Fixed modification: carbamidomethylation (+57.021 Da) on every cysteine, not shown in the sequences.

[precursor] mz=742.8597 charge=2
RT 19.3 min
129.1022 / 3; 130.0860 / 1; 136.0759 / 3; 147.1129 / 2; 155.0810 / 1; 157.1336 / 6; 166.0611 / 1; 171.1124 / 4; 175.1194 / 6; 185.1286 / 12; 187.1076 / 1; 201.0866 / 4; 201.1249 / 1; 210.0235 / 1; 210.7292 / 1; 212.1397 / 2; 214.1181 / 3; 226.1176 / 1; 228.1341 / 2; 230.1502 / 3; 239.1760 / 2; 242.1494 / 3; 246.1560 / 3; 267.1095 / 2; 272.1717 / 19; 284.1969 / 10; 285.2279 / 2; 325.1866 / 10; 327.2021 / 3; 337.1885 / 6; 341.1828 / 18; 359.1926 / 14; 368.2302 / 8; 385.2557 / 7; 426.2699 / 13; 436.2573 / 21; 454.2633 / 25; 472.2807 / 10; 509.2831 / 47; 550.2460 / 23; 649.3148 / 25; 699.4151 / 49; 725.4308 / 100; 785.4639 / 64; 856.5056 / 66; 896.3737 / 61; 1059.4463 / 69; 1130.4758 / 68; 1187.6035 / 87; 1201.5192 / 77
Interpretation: ALVAAYSCVGGDSSK [99%]
Modified residues: only the fixed ones; Elemental formula: C62H101N17O23S; Monoisotopic mass: 1483.6977 Da; Explained intensity: 39%; Bonds covered: 8 of 14; Protein's organism: Chlamydomonas reinhardtii; Neutral mass: 1483.705 Da; Residues the ladder does not order: A1-L2, S7-C8, G10-S14
Peak assignments: 147.1129 [y(1)]; 550.2460 [y(6)]; 649.3148 [y(7)]; 896.3737 [y(9)]; 1059.4463 [y(10)]; 1130.4758 [y(11)]; 1201.5192 [y(12)]; 185.1286 [b(2)]; 284.1969 [b(3)]; 426.2699 [b(5)]; 129.1022 [y(1)-H2O]; 130.0860 [y(1)-NH3]; 157.1336 [a(2)]; 214.1181 [internal VGG]; 242.1494 [internal VAA]; 136.0759 [Imm-Y]

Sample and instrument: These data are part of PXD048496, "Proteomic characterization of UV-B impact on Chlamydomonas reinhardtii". The analysed material came from Chlamydomonas reinhardtii. Cells disrupted with glass beads; membrane-enriched pellet solubilized in SDS/Laemmli, stacked in NuPAGE gel, in-gel trypsin digestion; nanoLC-MS/MS on a C18 column with 120-min gradient, Q Exactive HF, label-free. Conditions of this sample: material: cells, membrane-enriched pellet; treatment: UV-B; time: 16 h; medium: High Salt Medium. Proteins were cut into peptides with trypsin. Data acquired on Q Exactive HF.